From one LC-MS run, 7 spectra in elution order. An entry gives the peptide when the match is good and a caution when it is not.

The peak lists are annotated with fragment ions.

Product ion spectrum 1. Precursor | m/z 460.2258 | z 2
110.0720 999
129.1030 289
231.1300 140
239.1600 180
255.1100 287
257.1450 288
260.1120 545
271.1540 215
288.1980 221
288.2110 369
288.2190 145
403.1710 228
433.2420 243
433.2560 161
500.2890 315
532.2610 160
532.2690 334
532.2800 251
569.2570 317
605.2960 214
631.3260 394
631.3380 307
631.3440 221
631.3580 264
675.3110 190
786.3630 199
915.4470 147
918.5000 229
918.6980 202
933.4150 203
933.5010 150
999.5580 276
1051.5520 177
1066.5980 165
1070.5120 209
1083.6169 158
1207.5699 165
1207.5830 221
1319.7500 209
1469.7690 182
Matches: no confident match
Measured neutral mass: 918.437 Da

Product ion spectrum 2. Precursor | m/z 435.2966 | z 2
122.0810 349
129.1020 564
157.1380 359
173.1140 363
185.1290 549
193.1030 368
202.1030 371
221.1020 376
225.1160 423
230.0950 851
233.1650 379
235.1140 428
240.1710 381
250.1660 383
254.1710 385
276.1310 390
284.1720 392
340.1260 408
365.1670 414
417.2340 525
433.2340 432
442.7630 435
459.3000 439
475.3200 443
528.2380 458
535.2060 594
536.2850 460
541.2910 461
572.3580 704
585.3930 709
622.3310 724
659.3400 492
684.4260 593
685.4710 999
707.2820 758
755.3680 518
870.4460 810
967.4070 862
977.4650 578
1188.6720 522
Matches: not identified
Measured neutral mass: 868.579 Da

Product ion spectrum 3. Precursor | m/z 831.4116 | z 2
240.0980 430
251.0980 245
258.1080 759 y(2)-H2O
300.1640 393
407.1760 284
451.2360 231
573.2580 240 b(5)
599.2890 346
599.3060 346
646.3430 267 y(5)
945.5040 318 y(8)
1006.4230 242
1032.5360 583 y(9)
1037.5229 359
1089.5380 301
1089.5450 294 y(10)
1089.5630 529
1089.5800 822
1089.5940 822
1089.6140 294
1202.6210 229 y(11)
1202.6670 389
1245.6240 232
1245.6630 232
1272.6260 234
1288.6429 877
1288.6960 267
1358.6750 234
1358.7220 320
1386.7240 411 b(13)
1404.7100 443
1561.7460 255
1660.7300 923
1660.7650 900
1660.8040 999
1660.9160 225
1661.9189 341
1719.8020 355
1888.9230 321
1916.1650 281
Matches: {"SDEQLGSIADRTIQE": "good"}
Protein's organism: Homo sapiens
Measured neutral mass: 1660.809 Da

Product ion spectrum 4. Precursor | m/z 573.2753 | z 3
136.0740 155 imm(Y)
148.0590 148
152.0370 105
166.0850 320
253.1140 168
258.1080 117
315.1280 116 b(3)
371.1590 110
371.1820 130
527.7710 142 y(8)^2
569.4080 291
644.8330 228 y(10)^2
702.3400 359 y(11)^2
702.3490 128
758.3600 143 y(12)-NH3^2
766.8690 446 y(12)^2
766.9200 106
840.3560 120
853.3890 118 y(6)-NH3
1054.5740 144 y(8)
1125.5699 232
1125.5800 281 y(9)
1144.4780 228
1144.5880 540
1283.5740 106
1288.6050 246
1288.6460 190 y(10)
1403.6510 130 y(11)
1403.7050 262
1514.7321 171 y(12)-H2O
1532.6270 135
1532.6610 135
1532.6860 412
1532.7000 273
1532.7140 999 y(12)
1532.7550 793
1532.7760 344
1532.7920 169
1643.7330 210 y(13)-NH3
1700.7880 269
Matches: {"GQEDYAAIRDNYFR": "good"}
Measured neutral mass: 1716.804 Da

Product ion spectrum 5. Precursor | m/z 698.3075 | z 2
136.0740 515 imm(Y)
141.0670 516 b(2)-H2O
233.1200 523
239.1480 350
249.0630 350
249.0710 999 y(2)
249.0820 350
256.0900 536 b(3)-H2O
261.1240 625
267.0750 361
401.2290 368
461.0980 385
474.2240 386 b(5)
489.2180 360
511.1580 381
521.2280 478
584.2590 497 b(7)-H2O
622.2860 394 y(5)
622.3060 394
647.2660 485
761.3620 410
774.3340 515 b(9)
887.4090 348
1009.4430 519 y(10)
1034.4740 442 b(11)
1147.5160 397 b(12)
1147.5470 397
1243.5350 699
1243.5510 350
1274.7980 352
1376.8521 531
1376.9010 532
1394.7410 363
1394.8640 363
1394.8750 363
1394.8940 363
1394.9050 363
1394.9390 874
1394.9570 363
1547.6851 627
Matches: {"GTDLSGAGDPYLDD": "good"}
Protein's organism: Homo sapiens
Measured neutral mass: 1394.600 Da

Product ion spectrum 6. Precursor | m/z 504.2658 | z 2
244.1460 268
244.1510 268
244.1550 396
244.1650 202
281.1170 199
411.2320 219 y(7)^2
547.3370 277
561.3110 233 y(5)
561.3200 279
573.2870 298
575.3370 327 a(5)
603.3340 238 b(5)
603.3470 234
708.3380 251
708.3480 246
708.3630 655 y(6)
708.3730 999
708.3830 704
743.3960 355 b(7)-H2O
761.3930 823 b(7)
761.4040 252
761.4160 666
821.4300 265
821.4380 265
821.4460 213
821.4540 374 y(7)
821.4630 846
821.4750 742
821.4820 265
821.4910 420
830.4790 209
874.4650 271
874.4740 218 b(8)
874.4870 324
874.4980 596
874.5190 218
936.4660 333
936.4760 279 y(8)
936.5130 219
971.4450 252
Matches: {"ADLFRGTLD": "firm"}
Protein's organism: Homo sapiens
Measured neutral mass: 1006.517 Da

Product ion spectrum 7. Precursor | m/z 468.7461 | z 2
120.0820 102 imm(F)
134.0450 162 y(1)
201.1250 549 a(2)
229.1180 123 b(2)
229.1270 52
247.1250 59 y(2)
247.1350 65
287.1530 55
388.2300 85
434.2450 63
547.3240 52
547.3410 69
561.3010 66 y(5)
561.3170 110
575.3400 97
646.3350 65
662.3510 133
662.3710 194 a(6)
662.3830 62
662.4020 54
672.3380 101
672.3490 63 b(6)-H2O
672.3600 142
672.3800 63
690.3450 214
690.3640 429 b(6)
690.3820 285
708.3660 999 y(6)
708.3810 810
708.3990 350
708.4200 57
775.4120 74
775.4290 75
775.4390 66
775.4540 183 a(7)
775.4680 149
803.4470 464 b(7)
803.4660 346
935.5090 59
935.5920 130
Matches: {"DLFRGTLD": "good"}
Protein's organism: Homo sapiens
Measured neutral mass: 935.478 Da

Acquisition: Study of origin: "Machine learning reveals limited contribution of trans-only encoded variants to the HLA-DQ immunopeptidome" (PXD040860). The sample under study is from Homo sapiens. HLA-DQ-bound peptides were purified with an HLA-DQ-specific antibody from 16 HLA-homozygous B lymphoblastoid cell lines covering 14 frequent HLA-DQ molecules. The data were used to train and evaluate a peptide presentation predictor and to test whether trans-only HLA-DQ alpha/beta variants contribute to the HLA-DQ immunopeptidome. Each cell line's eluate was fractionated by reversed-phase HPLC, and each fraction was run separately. Sample details: run type: fraction series; strain: IHW09063; material: HLA-homozygous B lymphoblastoid cells; medium: RPMI with 15% fetal bovine serum and sodium pyruvate; extract: HLA-DQ-bound peptides (SPVL3 antibody affinity eluate); fraction: RP-HPLC fraction 20. Sample preparation did not include digestion with a protease. For these measurements the instrument was TripleTOF 5600.